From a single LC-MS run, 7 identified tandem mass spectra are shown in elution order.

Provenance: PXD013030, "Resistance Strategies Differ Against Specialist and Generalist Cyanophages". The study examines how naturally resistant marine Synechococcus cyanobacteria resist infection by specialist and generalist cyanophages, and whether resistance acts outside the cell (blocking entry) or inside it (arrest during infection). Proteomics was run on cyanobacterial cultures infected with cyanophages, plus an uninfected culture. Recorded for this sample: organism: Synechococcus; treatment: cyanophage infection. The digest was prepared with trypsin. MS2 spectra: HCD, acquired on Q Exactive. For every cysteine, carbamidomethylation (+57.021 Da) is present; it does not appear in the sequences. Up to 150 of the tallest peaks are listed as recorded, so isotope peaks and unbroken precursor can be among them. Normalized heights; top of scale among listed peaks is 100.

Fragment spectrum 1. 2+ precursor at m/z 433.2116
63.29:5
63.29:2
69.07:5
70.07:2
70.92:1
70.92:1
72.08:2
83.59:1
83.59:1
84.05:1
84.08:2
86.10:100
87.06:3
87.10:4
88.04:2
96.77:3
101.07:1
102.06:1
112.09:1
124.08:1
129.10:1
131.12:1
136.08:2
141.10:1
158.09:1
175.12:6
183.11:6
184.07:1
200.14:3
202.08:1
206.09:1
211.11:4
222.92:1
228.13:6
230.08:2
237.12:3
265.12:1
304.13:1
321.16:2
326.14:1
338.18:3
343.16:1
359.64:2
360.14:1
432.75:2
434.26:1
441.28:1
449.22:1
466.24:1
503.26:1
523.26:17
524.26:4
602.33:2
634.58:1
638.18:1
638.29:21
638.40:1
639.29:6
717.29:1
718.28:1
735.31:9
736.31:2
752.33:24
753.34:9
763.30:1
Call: INDGQYR - 0.99
Mods: none | Molecular formula: C36H56N12O13 | Theoretical neutral mass: 864.4090 Da
Labelled peaks:
175.12	y1+ +R
338.18	y2+ +Y
466.24	y3+ +Q
523.26	y4+ +G
638.29	y5+ +D
752.33	y6+ +N
228.13	b2+ +IN
343.16	b3+ +D
158.09	y1-NH3+
321.16	y2-NH3+
449.22	y3-NH3+
735.31	y6-NH3+
211.11	b2-NH3+
326.14	b3-NH3+
200.14	a2+
202.08	ND-CO internal
230.08	ND internal
84.05	Imm-Q-NH3
86.10	Imm-L/I
87.06	Imm-N
88.04	Imm-D
101.07	Imm-Q
112.09	Imm-R-NH3
136.08	Imm-Y
87.10	Imm-L/I M+1
524.26	y4+ M+1
639.29	y5+ M+1
736.31	y6-NH3+ M+1
753.34	y6+ M+1

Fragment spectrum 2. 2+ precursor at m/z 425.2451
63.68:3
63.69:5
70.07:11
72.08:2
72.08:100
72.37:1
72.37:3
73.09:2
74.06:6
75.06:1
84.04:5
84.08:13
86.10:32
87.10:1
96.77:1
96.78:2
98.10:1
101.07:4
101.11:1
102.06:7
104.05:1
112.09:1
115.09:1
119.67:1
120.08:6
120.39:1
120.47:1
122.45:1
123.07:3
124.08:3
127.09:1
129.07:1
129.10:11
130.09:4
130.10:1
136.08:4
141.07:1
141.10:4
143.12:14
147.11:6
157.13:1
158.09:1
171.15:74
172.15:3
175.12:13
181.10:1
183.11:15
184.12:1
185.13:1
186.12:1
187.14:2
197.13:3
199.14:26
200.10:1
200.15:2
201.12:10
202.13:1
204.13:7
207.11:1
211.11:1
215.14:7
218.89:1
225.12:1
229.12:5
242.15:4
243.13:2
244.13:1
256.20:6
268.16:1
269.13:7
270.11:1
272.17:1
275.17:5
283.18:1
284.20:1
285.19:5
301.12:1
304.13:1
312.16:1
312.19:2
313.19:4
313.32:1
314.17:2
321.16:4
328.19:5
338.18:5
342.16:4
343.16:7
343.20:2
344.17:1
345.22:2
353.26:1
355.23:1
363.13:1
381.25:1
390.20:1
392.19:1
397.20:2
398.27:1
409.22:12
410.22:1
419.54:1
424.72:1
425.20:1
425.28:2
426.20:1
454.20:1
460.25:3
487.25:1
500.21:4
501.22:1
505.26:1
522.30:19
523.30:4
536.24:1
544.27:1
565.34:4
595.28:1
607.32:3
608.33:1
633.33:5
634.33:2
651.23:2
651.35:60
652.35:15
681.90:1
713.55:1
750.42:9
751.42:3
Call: VVELAYR - 0.99
Mods: none | Molecular formula: C39H64N10O11 | Theoretical neutral mass: 848.4756 Da
Labelled peaks:
175.12	y1+ +R
338.18	y2+ +Y
409.22	y3+ +A
522.30	y4+ +L
651.35	y5+ +E
750.42	y6+ +V
199.14	b2+ +VV
328.19	b3+ +E
158.09	y1-NH3+
321.16	y2-NH3+
392.19	y3-NH3+
633.33	y5-H2O+
171.15	a2+
157.13	LA-CO internal
185.13	LA internal
201.12	VE-CO internal
211.11	VE-H2O internal
215.14	EL-CO internal
225.12	EL-H2O internal
229.12	VE internal
243.13	EL internal
314.17	ELA internal
72.08	Imm-V
84.04	Imm-E-H2O
86.10	Imm-L/I
102.06	Imm-E
112.09	Imm-R-NH3
136.08	Imm-Y
73.09	Imm-V M+1
87.10	Imm-L/I M+1
172.15	a2+ M+1
200.15	b2+ M+1
202.13	VE-CO internal M+1
410.22	y3+ M+1
523.30	y4+ M+1
634.33	y5-H2O+ M+1
652.35	y5+ M+1
751.42	y6+ M+1

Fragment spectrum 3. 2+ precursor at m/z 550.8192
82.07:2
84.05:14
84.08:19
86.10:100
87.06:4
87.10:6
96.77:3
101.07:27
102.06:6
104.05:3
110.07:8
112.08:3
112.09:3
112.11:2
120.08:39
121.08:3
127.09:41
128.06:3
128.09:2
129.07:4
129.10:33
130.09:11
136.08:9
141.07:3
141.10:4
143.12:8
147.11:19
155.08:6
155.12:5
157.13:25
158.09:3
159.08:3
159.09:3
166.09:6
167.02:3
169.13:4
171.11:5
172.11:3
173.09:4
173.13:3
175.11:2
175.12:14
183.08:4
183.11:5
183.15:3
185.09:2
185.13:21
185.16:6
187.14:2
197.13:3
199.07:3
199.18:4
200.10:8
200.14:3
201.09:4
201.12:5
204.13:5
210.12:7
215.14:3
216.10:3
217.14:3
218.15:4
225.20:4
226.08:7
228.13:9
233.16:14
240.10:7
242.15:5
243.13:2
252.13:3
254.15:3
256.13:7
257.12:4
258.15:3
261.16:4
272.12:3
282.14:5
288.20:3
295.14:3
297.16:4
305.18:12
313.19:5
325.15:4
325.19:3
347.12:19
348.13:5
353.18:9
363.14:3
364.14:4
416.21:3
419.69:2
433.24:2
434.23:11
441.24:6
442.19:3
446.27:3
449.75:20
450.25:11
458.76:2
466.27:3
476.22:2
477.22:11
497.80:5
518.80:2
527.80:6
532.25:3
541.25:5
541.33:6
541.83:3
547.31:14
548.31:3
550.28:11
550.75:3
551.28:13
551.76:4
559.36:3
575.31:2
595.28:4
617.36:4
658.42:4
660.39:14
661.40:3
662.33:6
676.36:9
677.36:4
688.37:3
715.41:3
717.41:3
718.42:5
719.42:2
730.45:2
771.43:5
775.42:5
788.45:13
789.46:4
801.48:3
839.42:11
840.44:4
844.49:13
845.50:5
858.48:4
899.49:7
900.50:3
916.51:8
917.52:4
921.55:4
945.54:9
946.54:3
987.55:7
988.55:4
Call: LAQQLLESAK - 0.99
Mods: none | Molecular formula: C48H85N13O16 | Theoretical neutral mass: 1099.6237 Da
Labelled peaks:
147.11	y1+ +K
218.15	y2+ +A
305.18	y3+ +S
434.23	y4+ +E
547.31	y5+ +L
660.39	y6+ +L
788.45	y7+ +Q
916.51	y8+ +Q
458.76	y8++
987.55	y9+ +A
185.13	b2+ +LA
313.19	b3+ +Q
441.24	b4+ +Q
129.10	y1-H2O+
130.09	y1-NH3+
200.14	y2-H2O+
201.12	y2-NH3+
416.21	y4-H2O+
771.43	y7-NH3+
899.49	y8-NH3+
449.75	y8-H2O++
157.13	a2+
84.05	Imm-E-H2O
84.08	Imm-K-NH3
86.10	Imm-L/I
101.07	Imm-Q
102.06	Imm-E
87.10	Imm-L/I M+1
450.25	y8-H2O++ M+1
548.31	y5+ M+1
661.40	y6+ M+1
789.46	y7+ M+1
988.55	y9+ M+1

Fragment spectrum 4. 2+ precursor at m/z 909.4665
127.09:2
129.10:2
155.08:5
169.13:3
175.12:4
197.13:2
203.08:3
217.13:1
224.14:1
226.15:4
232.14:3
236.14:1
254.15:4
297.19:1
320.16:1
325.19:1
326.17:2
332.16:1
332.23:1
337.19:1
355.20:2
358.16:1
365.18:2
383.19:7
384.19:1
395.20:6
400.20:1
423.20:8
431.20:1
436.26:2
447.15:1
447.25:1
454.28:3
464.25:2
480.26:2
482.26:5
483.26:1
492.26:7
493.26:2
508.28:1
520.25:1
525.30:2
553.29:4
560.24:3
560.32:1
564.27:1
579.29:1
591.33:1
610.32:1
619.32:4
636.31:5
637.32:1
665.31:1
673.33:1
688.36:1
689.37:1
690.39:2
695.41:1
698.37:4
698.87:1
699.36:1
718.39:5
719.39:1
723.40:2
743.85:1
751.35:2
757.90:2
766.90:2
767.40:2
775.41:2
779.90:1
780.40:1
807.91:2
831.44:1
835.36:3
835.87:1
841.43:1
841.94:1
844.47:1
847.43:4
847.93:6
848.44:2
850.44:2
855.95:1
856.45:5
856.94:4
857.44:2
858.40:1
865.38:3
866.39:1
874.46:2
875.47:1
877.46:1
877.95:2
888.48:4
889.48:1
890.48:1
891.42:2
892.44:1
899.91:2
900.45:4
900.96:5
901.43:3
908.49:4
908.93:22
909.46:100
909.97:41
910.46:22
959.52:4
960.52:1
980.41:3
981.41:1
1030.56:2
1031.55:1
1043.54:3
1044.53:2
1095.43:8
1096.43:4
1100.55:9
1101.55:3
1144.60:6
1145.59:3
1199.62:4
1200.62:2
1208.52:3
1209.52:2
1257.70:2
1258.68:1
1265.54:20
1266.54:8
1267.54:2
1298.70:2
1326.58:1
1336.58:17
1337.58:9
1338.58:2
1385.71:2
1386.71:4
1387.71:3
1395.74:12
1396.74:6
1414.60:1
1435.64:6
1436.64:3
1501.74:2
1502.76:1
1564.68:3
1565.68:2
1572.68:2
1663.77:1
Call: LGDHPVVGPVGMQELNR - 0.90
Mods: none | Molecular formula: C78H128N24O24S | Theoretical neutral mass: 1816.9254 Da
Labelled peaks:
175.12	y1+ +R
1043.54	y9+
1100.55	y10+ +G
1199.62	y11+ +V
1298.70	y12+ +V
1395.74	y13+ +P
698.37	y13++
766.90	y14++ +H
423.20	b4+
520.25	b5+ +P
619.32	b6+ +V
718.39	b7+ +V
775.41	b8+ +G
757.90	y14-H2O++
591.33	a6+
690.39	a7+
698.87	y13++ M+1
719.39	b7+ M+1
767.40	y14++ M+1
1044.53	y9+ M+1
1101.55	y10+ M+1
1200.62	y11+ M+1
1396.74	y13+ M+1
Another precursor seems to contribute: GPVEVAGLDDNDGSPYGR, 2+, precursor 909.42. Ions: b2+ 155.08, y2+ 232.14, b3+ 254.15, b4+ 383.19, y3+ 395.20, b5+ 482.26, y4+ 492.26, b6+ 553.29, y5+ 579.29, b7+ 610.32, y6+ 636.31, b8+ 723.40, y8+ 865.38, y9+ 980.41, y10+ 1095.43, y11+ 1208.52, y12+ 1265.54, b14+ 1326.58, y13+ 1336.58, y14+ 1435.64, y15+ 1564.68

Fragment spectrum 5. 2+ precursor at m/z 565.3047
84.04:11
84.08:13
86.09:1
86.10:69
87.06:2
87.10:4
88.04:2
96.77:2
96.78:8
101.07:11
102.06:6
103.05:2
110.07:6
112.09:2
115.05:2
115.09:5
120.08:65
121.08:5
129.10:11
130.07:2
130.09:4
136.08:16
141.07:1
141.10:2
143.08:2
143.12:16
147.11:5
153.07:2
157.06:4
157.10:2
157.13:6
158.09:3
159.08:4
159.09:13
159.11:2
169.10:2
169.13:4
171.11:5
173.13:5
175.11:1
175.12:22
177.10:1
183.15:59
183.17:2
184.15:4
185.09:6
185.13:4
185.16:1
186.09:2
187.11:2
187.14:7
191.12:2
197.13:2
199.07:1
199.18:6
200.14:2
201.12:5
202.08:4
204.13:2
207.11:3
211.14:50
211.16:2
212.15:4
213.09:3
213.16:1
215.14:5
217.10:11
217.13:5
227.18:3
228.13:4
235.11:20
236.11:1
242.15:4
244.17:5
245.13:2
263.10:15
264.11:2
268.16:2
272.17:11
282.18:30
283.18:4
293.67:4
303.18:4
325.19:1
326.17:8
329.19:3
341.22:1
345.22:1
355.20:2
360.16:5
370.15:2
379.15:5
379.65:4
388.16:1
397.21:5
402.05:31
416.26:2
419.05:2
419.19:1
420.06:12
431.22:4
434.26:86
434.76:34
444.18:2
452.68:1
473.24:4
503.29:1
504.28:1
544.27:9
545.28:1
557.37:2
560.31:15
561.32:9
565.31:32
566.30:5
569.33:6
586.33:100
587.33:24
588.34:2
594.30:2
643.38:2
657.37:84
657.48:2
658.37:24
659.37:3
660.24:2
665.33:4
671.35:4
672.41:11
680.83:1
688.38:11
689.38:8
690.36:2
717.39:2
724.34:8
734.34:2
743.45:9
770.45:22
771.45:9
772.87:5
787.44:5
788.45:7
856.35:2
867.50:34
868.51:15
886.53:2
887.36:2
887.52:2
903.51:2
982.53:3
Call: FDPLAPNSLR - 0.99
Mods: none | Molecular formula: C51H80N14O15 | Theoretical neutral mass: 1128.5928 Da
Labelled peaks:
175.12	y1+ +R
586.33	y5+
293.67	y5++
657.37	y6+ +A
329.19	y6++
770.45	y7+ +L
867.50	y8+ +P
434.26	y8++
982.53	y9+ +D
263.10	b2+ +FD
360.16	b3+ +P
473.24	b4+ +L
544.27	b5+ +A
158.09	y1-NH3+
235.11	a2+
141.10	AP-CO internal
157.13	LA-CO internal
169.10	AP internal
173.13	SL-CO internal
183.15	PL-CO internal
185.09	DP-CO internal
185.13	LA internal
201.12	SL internal
202.08	NS internal
211.14	PL internal
213.09	DP internal
282.18	PLA internal
326.17	DPL internal
397.21	DPLA internal
86.10	Imm-L/I
87.06	Imm-N
88.04	Imm-D
112.09	Imm-R-NH3
120.08	Imm-F
87.10	Imm-L/I M+1
121.08	Imm-F M+1
184.15	PL-CO internal M+1
212.15	PL internal M+1
236.11	a2+ M+1
264.11	b2+ M+1
283.18	PLA internal M+1
434.76	y8++ M+1
545.28	b5+ M+1
587.33	y5+ M+1
588.34	y5+ M+2
658.37	y6+ M+1
771.45	y7+ M+1
868.51	y8+ M+1

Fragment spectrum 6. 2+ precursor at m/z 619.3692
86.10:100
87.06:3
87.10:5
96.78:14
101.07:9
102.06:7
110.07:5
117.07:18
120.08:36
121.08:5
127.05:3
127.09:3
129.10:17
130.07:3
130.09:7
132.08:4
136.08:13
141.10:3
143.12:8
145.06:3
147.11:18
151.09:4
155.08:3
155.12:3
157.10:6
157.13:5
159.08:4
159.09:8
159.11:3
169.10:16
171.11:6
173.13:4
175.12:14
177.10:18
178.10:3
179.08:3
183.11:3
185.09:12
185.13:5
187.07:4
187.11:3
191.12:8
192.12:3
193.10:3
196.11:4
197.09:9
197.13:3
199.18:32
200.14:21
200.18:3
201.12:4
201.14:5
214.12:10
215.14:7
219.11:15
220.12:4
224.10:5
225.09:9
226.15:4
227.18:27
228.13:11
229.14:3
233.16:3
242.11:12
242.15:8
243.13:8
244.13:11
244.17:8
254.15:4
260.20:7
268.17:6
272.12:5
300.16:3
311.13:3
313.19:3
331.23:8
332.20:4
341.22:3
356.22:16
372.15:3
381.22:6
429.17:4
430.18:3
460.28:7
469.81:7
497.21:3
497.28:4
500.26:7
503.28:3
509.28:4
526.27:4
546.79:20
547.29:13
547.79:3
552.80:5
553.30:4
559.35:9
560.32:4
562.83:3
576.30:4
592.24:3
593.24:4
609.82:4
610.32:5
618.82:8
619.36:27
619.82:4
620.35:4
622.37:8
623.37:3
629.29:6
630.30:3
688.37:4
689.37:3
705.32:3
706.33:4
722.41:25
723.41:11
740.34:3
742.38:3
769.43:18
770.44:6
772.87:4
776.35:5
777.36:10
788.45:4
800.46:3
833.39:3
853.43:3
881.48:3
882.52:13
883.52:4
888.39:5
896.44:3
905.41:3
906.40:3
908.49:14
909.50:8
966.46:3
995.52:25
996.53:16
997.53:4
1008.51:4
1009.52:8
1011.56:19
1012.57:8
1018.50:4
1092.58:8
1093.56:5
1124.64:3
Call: ILELFLQHPK - 0.99
Mods: none | Molecular formula: C60H96N14O14 | Theoretical neutral mass: 1236.7230 Da
Labelled peaks:
147.11	y1+ +K
244.17	y2+ +P
381.22	y3+ +H
509.28	y4+ +Q
622.37	y5+ +L
769.43	y6+ +F
882.52	y7+ +L
1011.56	y8+ +E
1124.64	y9+ +L
562.83	y9++
227.18	b2+ +IL
356.22	b3+ +E
129.10	y1-H2O+
130.09	y1-NH3+
226.15	y2-H2O+
497.28	y8-H2O++
199.18	a2+
619.36	parent++
503.28	LELF internal
526.27	FLQH internal
86.10	Imm-L/I
101.07	Imm-Q
102.06	Imm-E
110.07	Imm-H
120.08	Imm-F
87.10	Imm-L/I M+1
121.08	Imm-F M+1
200.18	a2+ M+1
623.37	y5+ M+1
770.44	y6+ M+1
883.52	y7+ M+1
1012.57	y8+ M+1

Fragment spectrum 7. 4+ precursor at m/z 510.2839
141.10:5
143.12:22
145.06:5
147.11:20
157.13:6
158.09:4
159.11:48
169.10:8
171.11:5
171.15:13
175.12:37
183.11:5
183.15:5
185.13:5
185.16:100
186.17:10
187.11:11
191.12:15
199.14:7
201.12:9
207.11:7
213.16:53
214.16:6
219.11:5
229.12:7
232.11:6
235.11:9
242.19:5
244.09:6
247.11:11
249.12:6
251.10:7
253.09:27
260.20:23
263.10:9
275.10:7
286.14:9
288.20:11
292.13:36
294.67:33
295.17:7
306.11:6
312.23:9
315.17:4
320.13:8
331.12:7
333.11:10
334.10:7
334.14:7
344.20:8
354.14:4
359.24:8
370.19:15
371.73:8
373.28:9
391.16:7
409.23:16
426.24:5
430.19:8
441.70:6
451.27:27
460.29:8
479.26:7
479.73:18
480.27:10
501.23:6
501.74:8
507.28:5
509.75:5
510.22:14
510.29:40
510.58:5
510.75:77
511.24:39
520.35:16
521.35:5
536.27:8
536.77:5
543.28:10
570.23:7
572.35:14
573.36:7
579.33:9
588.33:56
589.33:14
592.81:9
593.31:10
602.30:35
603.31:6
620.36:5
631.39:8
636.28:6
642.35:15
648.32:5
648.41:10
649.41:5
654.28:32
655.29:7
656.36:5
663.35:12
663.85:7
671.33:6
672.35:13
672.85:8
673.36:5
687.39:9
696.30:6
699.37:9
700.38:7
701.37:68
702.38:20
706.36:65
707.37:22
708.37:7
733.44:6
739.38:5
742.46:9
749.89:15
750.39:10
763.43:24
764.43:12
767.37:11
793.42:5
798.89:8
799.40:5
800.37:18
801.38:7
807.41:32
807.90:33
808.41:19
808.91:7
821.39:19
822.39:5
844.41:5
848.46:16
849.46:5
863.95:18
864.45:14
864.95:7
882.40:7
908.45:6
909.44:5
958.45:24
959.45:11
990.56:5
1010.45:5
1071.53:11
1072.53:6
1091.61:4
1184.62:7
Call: IVVLDTNVLLHDPEAPHR - 0.99
Mods: none | Molecular formula: C91H148N26O27 | Theoretical neutral mass: 2037.1007 Da
Labelled peaks:
175.12	y1+ +R
409.23	y3+ +PH
480.27	y4+ +A
706.36	y6+ +PE
821.39	y7+ +D
958.45	y8+ +H
479.73	y8++
1071.53	y9+ +L
536.27	y9++
1184.62	y10+ +L
592.81	y10++
642.35	y11++ +V
699.37	y12++ +N
749.89	y13++ +T
807.41	y14++ +D
863.95	y15++ +L
213.16	b2+ +IV
312.23	b3+ +V
158.09	y1-NH3+
798.89	y14-NH3++
185.16	a2+
315.17	TNV internal
331.12	DTN internal
430.19	DTNV internal
479.26	LLHD internal
186.17	a2+ M+1
214.16	b2+ M+1
536.77	y9++ M+1
593.31	y10++ M+1
707.37	y6+ M+1
708.37	y6+ M+2
750.39	y13++ M+1
799.40	y14-NH3++ M+1
807.90	y14++ M+1
808.41	y14++ M+2
808.91	y14++ M+3
822.39	y7+ M+1
864.45	y15++ M+1
864.95	y15++ M+2
959.45	y8+ M+1
1072.53	y9+ M+1